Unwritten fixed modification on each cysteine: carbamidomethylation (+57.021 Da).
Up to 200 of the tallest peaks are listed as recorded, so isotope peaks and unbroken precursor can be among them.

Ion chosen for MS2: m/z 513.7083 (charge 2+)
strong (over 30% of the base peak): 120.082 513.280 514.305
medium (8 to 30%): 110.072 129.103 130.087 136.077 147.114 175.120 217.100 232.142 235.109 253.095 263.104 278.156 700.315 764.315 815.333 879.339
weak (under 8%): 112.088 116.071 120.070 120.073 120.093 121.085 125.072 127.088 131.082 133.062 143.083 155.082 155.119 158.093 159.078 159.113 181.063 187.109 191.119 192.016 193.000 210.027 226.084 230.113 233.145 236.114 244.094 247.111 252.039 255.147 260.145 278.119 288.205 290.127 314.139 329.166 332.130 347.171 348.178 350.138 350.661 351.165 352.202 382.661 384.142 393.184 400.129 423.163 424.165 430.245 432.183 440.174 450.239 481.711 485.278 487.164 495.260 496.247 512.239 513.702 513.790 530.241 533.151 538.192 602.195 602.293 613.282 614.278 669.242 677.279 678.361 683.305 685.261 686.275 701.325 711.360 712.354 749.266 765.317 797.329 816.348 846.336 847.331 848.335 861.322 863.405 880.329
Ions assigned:
- 147.114: y1 +K
- 278.156: y2 +M
- 393.184: y3 +D
- 530.241: y4 +H
- 677.279: y5 +M[+15.9949]
- 764.315: y6 +S
- 382.661: y6^2
- 879.339: y7 +D
- 440.174: y7^2
- 263.104: b2 +FD
- 350.138: b3 +S
- 749.266: b6 +M[+15.9949]HD
- 129.103: y1-H2O
- 130.087: y1-NH3
- 260.145: y2-H2O
- 613.282: y5-CH4SO
- 700.315: y6-CH4SO
- 350.661: y6-CH4SO^2
- 861.322: y7-H2O
- 332.130: b3-H2O
- 685.261: b6-CH4SO
- 235.109: a2
- 481.711: p-CH4SO^2
- 253.095: int HD
- 400.129: int M[+15.9949]HD
- 487.164: int DSM[+15.9949]H
- 110.072: imm H
- 120.082: imm F
- 121.085: imm F iso1
- 236.114: a2 iso1
- 351.165: y6-CH4SO^2 iso1
- 701.325: y6-CH4SO iso1
- 765.317: y6 iso1
Suggested sequence: FDSM[+15.9949]HDMK (prob. 0.99)
Calculated mass: 1025.3947 Da
Precursor error: +7.2 ppm
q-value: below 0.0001
Protein: Short-chain dehydrogenase/reductase (BmSDR1, D4Q9I1)
Residues: 244-251

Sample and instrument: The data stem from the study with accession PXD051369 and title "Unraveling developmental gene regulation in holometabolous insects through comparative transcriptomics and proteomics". Organism(s): Bombyx mori. Recorded for this sample: material: whole animal; time: egg, freshly laid (white); stage: egg. Protease used: trypsin. Spectra were acquired by HCD fragmentation; the instrument was Orbitrap Exploris 480.